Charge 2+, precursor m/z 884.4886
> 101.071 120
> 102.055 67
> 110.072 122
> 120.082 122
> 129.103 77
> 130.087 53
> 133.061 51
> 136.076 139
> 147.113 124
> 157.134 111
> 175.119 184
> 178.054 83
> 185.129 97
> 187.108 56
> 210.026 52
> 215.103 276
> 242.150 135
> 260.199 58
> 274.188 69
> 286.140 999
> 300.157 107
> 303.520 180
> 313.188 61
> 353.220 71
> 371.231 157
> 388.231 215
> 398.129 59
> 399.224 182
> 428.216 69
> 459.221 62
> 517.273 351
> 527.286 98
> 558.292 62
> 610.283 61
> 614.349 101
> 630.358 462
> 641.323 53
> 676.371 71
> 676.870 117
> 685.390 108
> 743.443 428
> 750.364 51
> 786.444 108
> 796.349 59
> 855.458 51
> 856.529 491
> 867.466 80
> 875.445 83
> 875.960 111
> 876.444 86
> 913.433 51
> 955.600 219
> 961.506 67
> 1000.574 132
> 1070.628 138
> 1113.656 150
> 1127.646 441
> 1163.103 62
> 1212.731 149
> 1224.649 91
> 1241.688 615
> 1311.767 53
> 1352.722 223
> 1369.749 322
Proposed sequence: VDALQNGDVLLLENVR
How sure: confident, 99%
Runners-up: none found
Modifications: none
Elemental formula: C76H130N22O26
Calculated monoisotopic mass: 1766.9527 Da
Precursor mass error: +5.6 ppm
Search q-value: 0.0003
Peak identities: 175.119 -> y1; 274.188 -> y2; 388.231 -> y3; 517.273 -> y4; 630.358 -> y5; 743.443 -> y6; 856.529 -> y7; 955.600 -> y8; 1070.628 -> y9; 1127.646 -> y10; 1241.688 -> y11; 1369.749 -> y12; 215.103 -> b2; 286.140 -> b3; 399.224 -> b4; 527.286 -> b5; 641.323 -> b6; 1352.722 -> y12-NH3; 676.371 -> y12-H2O^2+; 676.870 -> y12-NH3^2+; 796.349 -> b8-NH3; 187.108 -> a2; 371.231 -> a4; 157.134 -> internal AL-CO; 185.129 -> internal AL; 242.150 -> internal LQ; 300.157 -> internal DAL; 313.188 -> internal ALQ; 428.216 -> internal DALQ; 101.071 -> imm. Q; 102.055 -> imm. E

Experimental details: Biological source: Cohnella sp. Recorded for this sample: strain: 56 VKM B-36720; genome: JAZDQE000000000; material: culture supernatant (secretome); extract: in-gel tryptic digest. Proteins were subjected to digestion with trypsin. Instrument: Q Exactive HF, HCD.